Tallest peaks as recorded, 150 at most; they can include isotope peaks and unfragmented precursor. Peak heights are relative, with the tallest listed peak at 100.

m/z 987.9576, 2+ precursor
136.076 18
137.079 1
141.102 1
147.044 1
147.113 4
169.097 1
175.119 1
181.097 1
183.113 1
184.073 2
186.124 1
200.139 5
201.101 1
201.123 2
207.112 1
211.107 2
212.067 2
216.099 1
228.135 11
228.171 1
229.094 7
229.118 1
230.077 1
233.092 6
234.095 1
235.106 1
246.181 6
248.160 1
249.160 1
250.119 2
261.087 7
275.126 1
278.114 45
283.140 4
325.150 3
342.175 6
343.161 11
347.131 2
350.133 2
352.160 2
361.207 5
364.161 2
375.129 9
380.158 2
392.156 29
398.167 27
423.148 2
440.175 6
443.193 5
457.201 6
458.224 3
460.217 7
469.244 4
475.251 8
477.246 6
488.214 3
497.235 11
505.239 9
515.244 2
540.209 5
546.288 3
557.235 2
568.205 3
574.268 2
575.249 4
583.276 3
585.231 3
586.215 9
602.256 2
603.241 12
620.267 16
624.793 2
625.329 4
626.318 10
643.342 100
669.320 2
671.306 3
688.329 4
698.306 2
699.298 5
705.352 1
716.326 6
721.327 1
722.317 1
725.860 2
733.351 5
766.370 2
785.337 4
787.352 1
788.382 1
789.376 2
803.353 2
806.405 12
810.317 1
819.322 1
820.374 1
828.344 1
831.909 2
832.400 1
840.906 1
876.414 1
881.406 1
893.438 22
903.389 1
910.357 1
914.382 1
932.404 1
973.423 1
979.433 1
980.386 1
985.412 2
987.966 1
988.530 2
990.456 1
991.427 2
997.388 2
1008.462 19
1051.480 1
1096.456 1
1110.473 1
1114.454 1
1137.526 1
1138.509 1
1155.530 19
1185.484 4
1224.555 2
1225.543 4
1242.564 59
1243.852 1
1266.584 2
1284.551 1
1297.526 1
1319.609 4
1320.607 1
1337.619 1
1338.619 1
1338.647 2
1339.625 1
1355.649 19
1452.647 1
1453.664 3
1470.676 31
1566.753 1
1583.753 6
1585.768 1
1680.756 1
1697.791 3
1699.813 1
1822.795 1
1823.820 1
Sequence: YNNLDISFDSYPANDVK
Reliability: very high
Share of listed intensity explained: 80%
Species: Verticillium dahliae
Termini: one end was not made by the enzyme
Order not shown by the fragments: Y1-N2
Peaks accounted for:
147.11 → y1
246.18 → y2
361.21 → y3
475.25 → y4
546.29 → y5
643.34 → y6
806.41 → y7
893.44 → y8
1008.46 → y9
1155.53 → y10
1242.56 → y11
1355.65 → y12
1470.68 → y13
1583.75 → y14
1697.79 → y15
278.11 → b2
392.16 → b3
505.24 → b4
620.27 → b5
733.35 → b6
228.17 → y2-H2O
458.22 → y4-NH3
625.33 → y6-H2O
626.32 → y6-NH3
789.38 → y7-NH3
876.41 → y8-NH3
990.46 → y9-H2O
1137.53 → y10-H2O
1138.51 → y10-NH3
1224.56 → y11-H2O
1225.54 → y11-NH3
669.32 → y12-H2O++
261.09 → b2-NH3
375.13 → b3-NH3
488.21 → b4-NH3
602.26 → b5-H2O
603.24 → b5-NH3
716.33 → b6-NH3
803.35 → b7-NH3
250.12 → a2
364.16 → a3
477.25 → a4
705.35 → a6
141.10 → int PA-CO
169.10 → int PA
183.11 → int IS-H2O
200.14 → int NL-CO
201.12 → int IS
207.11 → int SF-CO
228.14 → int NL
229.09 → int NN
229.12 → int LD
230.08 → int ND
235.11 → int SF
283.14 → int PAN
342.18 → int NNL
343.16 → int NLD
350.13 → int SFD
398.17 → int PAND
457.20 → int NNLD
497.24 → int PANDV
136.08 → immonium Y
137.08 → immonium Y 13C

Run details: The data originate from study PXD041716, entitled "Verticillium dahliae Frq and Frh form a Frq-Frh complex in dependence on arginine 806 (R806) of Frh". The biological material was derived from Verticillium dahliae JR2. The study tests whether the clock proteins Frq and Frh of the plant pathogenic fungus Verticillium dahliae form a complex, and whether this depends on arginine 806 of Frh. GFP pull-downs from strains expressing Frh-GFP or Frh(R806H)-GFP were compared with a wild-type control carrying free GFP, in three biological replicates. Conditions of this sample: strain: JR2; material: mycelium; medium: simulated xylem medium; time: 2 days; extract: GFP pull-down eluate. The proteins had been digested by trypsin. Instrument: Q Exactive HF. The peak lists were processed by MaxQuant, which moves fragments of known charge to their 1+ m/z.